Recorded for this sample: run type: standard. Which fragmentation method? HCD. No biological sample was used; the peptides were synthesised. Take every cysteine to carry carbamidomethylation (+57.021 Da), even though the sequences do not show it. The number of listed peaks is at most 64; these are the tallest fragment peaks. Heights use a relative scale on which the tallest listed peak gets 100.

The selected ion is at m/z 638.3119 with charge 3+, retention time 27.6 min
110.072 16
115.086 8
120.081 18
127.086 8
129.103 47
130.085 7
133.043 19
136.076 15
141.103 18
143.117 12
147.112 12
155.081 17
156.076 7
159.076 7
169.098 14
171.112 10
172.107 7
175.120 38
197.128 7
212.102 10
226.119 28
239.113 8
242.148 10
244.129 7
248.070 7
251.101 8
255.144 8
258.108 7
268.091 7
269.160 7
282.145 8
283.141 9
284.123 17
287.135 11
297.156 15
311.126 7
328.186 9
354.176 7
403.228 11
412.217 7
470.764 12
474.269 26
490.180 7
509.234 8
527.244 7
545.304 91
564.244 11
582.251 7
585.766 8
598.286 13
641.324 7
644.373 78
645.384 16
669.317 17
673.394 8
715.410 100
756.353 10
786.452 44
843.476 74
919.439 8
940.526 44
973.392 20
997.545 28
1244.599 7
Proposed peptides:
1. PADKDAASCGPGAAVAAVER - 0.99
Modifications: only the fixed ones
Chemical formula: C78H129N25O29S
Monoisotopic mass: 1911.9109 Da
Precursor neutral mass: 1911.914 Da
Order not shown by the fragments: P1-A2, V18-E19
Identified fragments:
715.410 y(7)
545.304 y(5)
644.373 y(6)
843.476 y(9)
940.526 y(10)
786.452 y(8)
175.120 y(1)
226.119 PGA internal
997.545 y(11)
474.269 y(4)
973.392 b(10)
133.043 imm. C(cam)
141.103 a(2)
284.123 b(3)
155.081 GP internal
669.317 b(7)
297.156 PGAA internal
169.098 b(2)
598.286 b(6)
470.764 y(10)^2+
143.117 AV-CO internal
564.244 b(12)^2+
403.228 y(3)
287.135 y(2)-NH3
242.148 AAV internal
212.102 GPG internal
756.353 b(8)
171.112 AV internal
283.141 GPGA internal
509.234 b(5)-H2O
127.086 GP-CO internal
527.244 b(5)
258.108 DAA internal
159.076 AS internal
244.129 DK internal
641.324 a(7)
248.070 SC internal
412.217 b(4)
1244.599 y(13)